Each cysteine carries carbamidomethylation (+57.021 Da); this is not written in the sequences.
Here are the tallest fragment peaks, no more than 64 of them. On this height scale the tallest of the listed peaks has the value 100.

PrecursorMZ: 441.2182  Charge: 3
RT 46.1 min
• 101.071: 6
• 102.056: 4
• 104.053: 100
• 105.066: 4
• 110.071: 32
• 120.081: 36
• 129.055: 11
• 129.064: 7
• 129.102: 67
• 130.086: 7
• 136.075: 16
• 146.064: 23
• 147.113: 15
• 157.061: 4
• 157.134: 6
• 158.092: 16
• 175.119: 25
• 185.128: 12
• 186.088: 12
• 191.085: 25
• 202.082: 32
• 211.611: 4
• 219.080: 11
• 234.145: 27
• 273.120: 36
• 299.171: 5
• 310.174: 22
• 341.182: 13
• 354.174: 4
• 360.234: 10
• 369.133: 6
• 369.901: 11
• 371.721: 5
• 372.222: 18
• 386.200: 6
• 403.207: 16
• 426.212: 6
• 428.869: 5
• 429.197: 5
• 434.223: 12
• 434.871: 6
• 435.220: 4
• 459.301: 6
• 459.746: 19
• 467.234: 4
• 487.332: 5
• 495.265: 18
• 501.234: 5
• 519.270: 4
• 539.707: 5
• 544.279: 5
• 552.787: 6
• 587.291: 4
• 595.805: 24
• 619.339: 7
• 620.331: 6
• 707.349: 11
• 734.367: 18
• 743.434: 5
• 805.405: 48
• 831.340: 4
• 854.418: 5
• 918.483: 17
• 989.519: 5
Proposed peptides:
* MSNALADGKAESK (0.99)
Mods: none
Elemental formula: C53H92N16O21S
Precursor error: -1.2 ppm
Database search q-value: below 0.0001
Protein match: CDC20/Fizzy WD40 domain-containing protein (NEMVEDRAFT_v1g137394, A7SY11)
Position in protein: 133-145
Taxon: Nematostella vectensis
Stretches of unproven order: G8-K9, A10-E11
Ions assigned:
• 101.071: 6 "n/a"
• 102.056: 4 "imm. E"
• 104.053: 100 "imm. M"
• 105.066: 4 "n/a"
• 110.071: 32 "n/a"
• 120.081: 36 "n/a"
• 129.055: 11 "n/a"
• 129.064: 7 "n/a"
• 129.102: 67 "y1-H2O"
• 130.086: 7 "y1-NH3"
• 136.075: 16 "n/a"
• 146.064: 23 "n/a"
• 147.113: 15 "y1"
• 157.061: 4 "n/a"
• 157.134: 6 "internal-AL-CO"
• 158.092: 16 "internal-NA-CO"
• 175.119: 25 "n/a"
• 185.128: 12 "internal-AL"
• 186.088: 12 "internal-NA"
• 191.085: 25 "a2"
• 202.082: 32 "internal-SN"
• 211.611: 4 "n/a"
• 219.080: 11 "b2"
• 234.145: 27 "y2"
• 273.120: 36 "internal-SNA"
• 299.171: 5 "internal-NAL"
• 310.174: 22 "y6^2"
• 341.182: 13 "n/a"
• 354.174: 4 "n/a"
• 360.234: 10 "n/a"
• 369.133: 6 "n/a"
• 369.901: 11 "n/a"
• 371.721: 5 "n/a"
• 372.222: 18 "n/a"
• 386.200: 6 "internal-SNAL"
• 403.207: 16 "y8^2"
• 426.212: 6 "n/a"
• 428.869: 5 "n/a"
• 429.197: 5 "n/a"
• 434.223: 12 "y4"
• 434.871: 6 "n/a"
• 435.220: 4 "precursor-H2O^3"
• 459.301: 6 "n/a"
• 459.746: 19 "y9^2"
• 467.234: 4 "n/a"
• 487.332: 5 "n/a"
• 495.265: 18 "y10^2"
• 501.234: 5 "n/a"
• 519.270: 4 "n/a"
• 539.707: 5 "n/a"
• 544.279: 5 "n/a"
• 552.787: 6 "n/a"
• 587.291: 4 "y12-NH3^2"
• 595.805: 24 "y12^2"
• 619.339: 7 "y6"
• 620.331: 6 "n/a"
• 707.349: 11 "n/a"
• 734.367: 18 "y7"
• 743.434: 5 "n/a"
• 805.405: 48 "y8"
• 831.340: 4 "n/a"
• 854.418: 5 "n/a"
• 918.483: 17 "y9"
• 989.519: 5 "y10"

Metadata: Source species: Nematostella vectensis. For digestion, trypsin was used. Acquisition: HCD on Q Exactive.